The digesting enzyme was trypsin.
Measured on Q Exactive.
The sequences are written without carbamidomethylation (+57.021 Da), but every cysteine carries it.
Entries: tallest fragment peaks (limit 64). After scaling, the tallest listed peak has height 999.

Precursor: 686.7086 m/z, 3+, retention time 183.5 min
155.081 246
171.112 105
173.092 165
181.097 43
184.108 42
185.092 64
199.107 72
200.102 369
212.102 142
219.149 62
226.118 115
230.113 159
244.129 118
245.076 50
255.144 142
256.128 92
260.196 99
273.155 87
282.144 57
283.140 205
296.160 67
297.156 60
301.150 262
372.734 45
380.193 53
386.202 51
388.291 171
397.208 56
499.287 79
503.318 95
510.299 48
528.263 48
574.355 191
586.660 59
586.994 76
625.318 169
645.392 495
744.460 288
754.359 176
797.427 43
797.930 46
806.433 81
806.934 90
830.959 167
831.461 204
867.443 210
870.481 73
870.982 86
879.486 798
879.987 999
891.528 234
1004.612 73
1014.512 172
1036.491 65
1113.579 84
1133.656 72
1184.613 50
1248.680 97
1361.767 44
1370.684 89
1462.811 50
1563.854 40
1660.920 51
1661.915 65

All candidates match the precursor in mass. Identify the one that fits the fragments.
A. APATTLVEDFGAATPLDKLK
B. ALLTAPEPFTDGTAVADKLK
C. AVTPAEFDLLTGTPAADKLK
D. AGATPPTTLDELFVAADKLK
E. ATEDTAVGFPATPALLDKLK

Option: D; peptide: AGATPPTTLDELFVAADKLK. Matches (b and y ions) = 3 for A, 6 for B, 6 for C, 19 for D and 4 for E.

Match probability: 0.99
Labelled peaks:
155.081 → int(AT-H2O)
171.112 → int(VA)
173.092 → int(AT)
181.097 → int(TP-H2O)
199.107 → int(TP)
200.102 → b3
212.102 → int(GAT-H2O)
230.113 → int(GAT)
244.129 → int(DK)
245.076 → int(DE)
260.196 → y2
273.155 → a4
283.140 → b4-H2O
296.160 → int(TPP)
301.150 → b4
372.734 → y7 2+
380.193 → b5-H2O
386.202 → int(AADK)
388.291 → y3
397.208 → int(TPPT)
503.318 → y4
528.263 → int(PTTLD)
574.355 → y5
625.318 → int(PPTTLD)
645.392 → y6
744.460 → y7
830.959 → y15 2+
831.461 → y15 2+ isotope
870.481 → y16-H2O 2+
870.982 → y16-H2O 2+ isotope
879.486 → y16 2+
879.987 → y16 2+ isotope
891.528 → y8
1004.612 → y9
1036.491 → b11-H2O
1133.656 → y10
1248.680 → y11
1361.767 → y12
1462.811 → y13
1563.854 → y14
1660.920 → y15
1661.915 → y15 isotope